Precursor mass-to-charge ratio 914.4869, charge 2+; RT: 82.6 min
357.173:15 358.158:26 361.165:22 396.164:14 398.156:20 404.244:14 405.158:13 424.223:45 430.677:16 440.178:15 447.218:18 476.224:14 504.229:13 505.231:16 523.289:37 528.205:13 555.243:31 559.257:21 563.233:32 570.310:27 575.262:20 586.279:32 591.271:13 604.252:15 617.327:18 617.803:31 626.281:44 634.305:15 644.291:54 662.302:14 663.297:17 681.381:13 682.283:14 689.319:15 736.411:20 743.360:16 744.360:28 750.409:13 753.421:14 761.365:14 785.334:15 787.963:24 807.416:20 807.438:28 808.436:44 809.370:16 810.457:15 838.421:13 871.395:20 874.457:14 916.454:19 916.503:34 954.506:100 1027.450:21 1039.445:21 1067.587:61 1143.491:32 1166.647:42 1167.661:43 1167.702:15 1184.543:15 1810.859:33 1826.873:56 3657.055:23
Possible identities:
1) VSSTESAVIFGNIVYGGK, very likely
PTMs: none | Elemental formula: C82H130N20O27 | Calculated mass: 1826.9414 Da | Cleavages seen: 9 of 17 | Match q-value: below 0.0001 | Measured neutral mass: 1826.959 Da | Stretches of unproven order: V1-E5, N12-I13, Y15-K18
Peak identities: 954.506 [y9], 1067.587 [y10], 644.291 [b7-H2O], 424.223 [y4], 1166.647 [y11], 523.289 [y5], 807.438 [y8], 743.360 [b8-H2O], 357.173 [b4-H2O], 634.305 [a7], 662.302 [b7], 761.365 [b8], 874.457 [b9], 504.229 [b5], 591.271 [b6], 750.409 [y7]

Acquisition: Origin (species): Schizosaccharomyces pombe 927. Sample details: material: mitochondria; extract: anti-cMyc immunoprecipitate. The digest was prepared with trypsin. The data come from timsTOF Pro.